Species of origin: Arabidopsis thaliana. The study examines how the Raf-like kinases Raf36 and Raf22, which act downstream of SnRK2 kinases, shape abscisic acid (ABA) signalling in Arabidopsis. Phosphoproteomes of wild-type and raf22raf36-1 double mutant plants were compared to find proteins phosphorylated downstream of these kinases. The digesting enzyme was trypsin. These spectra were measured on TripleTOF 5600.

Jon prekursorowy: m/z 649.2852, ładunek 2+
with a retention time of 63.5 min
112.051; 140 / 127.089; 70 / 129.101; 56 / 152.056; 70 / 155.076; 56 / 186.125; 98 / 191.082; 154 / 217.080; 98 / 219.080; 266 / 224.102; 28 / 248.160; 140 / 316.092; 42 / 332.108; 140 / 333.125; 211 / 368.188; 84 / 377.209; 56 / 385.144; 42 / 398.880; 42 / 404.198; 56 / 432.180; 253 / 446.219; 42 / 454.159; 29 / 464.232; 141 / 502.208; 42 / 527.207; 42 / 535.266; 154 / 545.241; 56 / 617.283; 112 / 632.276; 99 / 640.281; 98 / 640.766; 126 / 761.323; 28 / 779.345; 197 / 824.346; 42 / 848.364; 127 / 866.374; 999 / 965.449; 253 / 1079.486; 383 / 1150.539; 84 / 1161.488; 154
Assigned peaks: y1-H2O (129.101) | a2 (191.082) | SE internal (217.080) | b2 (219.080) | y2 (248.160) | b3-NH3 (316.092) | SED internal (332.108) | b3 (333.125) | b4-CH4SO (368.188) | y3 (377.209) | a4 (404.198) | b4 (432.180) | y4-H2O (446.219) | y4 (464.232) | b5-NH3 (502.208) | y5 (535.266) | parent-CH4SO++ (617.283) | y6-H2O (632.276) | parent-H2O++ (640.281) | parent-NH3++ (640.766) | y7-H2O (761.323) | y7 (779.345) | y8-H2O (848.364) | y8 (866.374) | y9 (965.449) | y10 (1079.486) | y11 (1150.539)
Putative peptide: M[Oxidation]ANVSEDASETK
Probability: 99%
Chemical formula: C50H84N14O24S | Precursor mass error: +4.2 ppm | Matched intensity: 84% | Backbone bonds with an ion: 9 of 11 | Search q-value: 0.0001 | Precursor neutral mass: 1296.556 Da | Stretches of unproven order: E6-D7, T11-K12